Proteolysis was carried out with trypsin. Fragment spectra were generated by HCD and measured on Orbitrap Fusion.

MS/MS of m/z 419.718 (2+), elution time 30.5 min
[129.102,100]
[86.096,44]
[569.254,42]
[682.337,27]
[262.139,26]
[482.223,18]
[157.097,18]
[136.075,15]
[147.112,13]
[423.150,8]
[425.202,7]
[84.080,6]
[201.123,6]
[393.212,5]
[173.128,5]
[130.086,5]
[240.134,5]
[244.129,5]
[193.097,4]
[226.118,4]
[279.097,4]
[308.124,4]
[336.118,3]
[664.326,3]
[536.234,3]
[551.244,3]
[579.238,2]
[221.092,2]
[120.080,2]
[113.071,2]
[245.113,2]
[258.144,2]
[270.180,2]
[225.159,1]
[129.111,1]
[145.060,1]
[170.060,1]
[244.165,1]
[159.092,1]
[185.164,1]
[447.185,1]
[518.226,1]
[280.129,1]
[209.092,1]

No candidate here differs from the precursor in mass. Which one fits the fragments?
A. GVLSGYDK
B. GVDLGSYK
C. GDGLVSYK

A

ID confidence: 99%
Fragment annotation: y1 147.112, y2 262.139, y3 425.202, y4 482.223, y5 569.254, y6 682.337, b2 157.097, b3 270.180, y1-17 130.086, y2-18 244.129, y2-17 245.113, y5-18 551.244, y6-18 664.326, a2 129.102, int SG 145.060, int LS-28 173.128, int GY-28 193.097, int LS 201.123, int GY 221.092, int LSG-18 240.134, int LSG 258.144, int YD 279.097, int SGY 308.124, int GYD 336.118, int SGYD 423.150, Imm-K-17 84.080, Imm-L/I 86.096, Imm-Y 136.075